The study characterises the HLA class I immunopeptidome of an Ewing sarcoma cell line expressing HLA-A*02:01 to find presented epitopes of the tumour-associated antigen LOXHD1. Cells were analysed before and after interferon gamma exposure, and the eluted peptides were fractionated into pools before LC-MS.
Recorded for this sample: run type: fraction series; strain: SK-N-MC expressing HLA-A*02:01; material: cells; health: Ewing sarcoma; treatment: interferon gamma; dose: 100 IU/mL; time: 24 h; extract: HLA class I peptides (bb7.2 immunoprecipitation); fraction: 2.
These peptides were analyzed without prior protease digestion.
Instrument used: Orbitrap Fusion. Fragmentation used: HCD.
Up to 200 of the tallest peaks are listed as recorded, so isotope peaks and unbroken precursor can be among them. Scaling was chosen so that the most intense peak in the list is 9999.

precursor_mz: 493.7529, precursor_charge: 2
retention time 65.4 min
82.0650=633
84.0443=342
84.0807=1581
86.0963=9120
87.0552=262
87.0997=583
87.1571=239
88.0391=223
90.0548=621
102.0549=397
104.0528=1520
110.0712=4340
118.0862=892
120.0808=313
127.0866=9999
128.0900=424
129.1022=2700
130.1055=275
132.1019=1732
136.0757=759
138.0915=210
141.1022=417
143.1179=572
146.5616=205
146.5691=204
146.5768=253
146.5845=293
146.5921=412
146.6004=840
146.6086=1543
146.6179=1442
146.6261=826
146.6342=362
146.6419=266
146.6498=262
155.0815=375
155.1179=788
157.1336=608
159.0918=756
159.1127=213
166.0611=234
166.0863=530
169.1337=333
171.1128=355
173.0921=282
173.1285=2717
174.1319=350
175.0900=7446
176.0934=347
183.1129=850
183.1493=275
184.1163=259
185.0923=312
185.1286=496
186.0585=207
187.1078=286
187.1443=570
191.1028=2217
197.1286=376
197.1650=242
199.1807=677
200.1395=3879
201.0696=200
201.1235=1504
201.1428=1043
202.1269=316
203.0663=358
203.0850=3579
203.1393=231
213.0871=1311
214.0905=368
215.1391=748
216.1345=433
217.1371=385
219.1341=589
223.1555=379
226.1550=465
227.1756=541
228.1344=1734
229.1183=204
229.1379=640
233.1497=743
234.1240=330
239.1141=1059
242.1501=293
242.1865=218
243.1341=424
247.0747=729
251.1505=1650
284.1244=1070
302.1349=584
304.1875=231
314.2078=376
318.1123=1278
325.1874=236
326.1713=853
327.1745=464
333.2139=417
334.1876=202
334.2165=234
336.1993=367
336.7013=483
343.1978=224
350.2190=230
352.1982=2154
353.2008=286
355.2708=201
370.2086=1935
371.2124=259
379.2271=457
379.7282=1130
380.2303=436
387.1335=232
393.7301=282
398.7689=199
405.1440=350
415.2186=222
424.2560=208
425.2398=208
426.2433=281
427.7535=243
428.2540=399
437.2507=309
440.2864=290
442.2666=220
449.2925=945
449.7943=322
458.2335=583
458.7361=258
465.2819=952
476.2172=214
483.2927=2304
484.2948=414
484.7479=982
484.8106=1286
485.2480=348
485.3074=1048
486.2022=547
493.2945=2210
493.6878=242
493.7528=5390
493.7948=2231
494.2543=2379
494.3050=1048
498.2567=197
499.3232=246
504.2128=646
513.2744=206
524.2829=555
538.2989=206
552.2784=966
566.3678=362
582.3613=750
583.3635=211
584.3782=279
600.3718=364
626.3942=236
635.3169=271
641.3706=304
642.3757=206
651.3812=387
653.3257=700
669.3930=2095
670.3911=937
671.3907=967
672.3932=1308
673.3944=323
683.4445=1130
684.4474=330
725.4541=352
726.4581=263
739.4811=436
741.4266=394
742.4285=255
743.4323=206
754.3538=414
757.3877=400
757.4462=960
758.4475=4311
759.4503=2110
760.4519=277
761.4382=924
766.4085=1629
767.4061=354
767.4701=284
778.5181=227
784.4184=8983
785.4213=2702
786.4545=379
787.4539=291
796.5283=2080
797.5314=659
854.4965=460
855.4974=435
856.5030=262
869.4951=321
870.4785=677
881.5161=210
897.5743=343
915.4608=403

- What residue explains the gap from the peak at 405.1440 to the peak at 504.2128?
  The residue mass of valine (V) is 99.0684, which matches the gap of 99.0688.

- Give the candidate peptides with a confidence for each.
  AMDSVLHTL
Match probability: 99%

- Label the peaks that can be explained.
  * 86.0963 = imm(L/I)
* 784.4184 = y7
* 175.0900 = a2
* 493.7528 = precursor 2+
* 110.0712 = imm(H)
* 203.0850 = b2
* 785.4213 = y7 isotope
* 494.2543 = precursor 2+ isotope
* 483.2927 = y4
* 352.1982 = y3-H2O
* 669.3930 = y6
* 370.2086 = y3
* 132.1019 = y1
* 251.1505 = internal LH
* 766.4085 = y7-H2O
* 104.0528 = imm(M)
* 318.1123 = b3
* 284.1244 = internal DSV-H2O
* 239.1141 = internal HT
* 484.7479 = precursor-H2O 2+
* 465.2819 = y4-H2O
* 670.3911 = y6 isotope
* 582.3613 = y5
* 215.1391 = y2-H2O
* 233.1497 = y2
* 247.0747 = internal MD
* 504.2128 = b5
* 302.1349 = internal DSV
* 87.0997 = imm(L/I) isotope
* 458.2335 = y8 2+
* 486.2022 = b5-H2O
* 754.3538 = b7
* 484.2948 = y4 isotope
* 915.4608 = y8
* 651.3812 = y6-H2O
* 223.1555 = internal LH-CO
* 203.0663 = internal DS
* 767.4061 = y7-H2O isotope
* 405.1440 = b4
* 485.2480 = precursor-H2O 2+ isotope
* 176.0934 = a2 isotope
* 437.2507 = internal SVLH
* 242.1501 = y4 2+
* 353.2008 = y3-H2O isotope
* 187.1078 = internal SV
* 371.2124 = y3 isotope
* 458.7361 = y8 2+ isotope
* 387.1335 = b4-H2O
* 350.2190 = internal VLH
* 88.0391 = imm(D)
* 415.2186 = internal DSVL
* 476.2172 = a5
* 159.1127 = internal SV-CO
* 583.3635 = y5 isotope
Likely co-fragmented peptide: KLLQTVLTA [z=2] - y1 90.0548, y2 191.1028, b2 242.1865, y3 304.1875, b3 355.2708, b5 584.3782, b6 683.4445, b7 796.5283, b8 897.5743